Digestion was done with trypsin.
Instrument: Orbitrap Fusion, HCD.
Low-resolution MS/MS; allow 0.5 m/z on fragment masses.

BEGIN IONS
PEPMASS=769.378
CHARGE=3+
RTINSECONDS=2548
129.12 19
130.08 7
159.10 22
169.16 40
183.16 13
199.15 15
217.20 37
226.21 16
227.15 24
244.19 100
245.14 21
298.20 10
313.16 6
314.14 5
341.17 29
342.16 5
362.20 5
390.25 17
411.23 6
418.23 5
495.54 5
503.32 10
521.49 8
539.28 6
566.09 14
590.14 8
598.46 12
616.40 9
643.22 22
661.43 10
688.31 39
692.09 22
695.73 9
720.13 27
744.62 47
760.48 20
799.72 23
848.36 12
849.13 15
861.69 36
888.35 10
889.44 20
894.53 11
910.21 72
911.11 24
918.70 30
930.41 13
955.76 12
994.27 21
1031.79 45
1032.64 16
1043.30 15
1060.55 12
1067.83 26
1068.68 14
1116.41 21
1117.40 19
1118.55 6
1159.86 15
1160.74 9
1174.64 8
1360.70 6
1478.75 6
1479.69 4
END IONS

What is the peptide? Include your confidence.
* LMPENPTYGETAIEVSSKDPK | 99%

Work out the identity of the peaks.
244.19 [y2 +PK], 661.43 [y6], 760.48 [y7 +V], 889.44 [y8 +E], 1174.64 [y11 +TAI], 1360.70 [y13 +GE], 861.69 [y16(2+) +PTY], 918.70 [y17(2+) +N], 1031.79 [y19(2+) +PE], 688.31 [y19(3+)], 129.12 [y1-H2O], 226.21 [y2-H2O], 341.17 [y3-H2O], 217.20 [a2], 227.15 [b2-H2O or y2-NH3]

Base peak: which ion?
m/z 244.19 corresponds to y2, i.e. the last 2 residues (PK), charge 1+.

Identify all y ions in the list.
y2, y6, y7, y8, y11, y13, y16, y17 and y19.

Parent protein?
E3 ubiquitin-protein ligase listerin (Ltn1, Q6A009), residues 1520 to 1540.

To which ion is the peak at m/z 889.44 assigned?
The identity of the m/z 889.44 peak is y8: the last 8 residues (EVSSKDPK), charge 1+.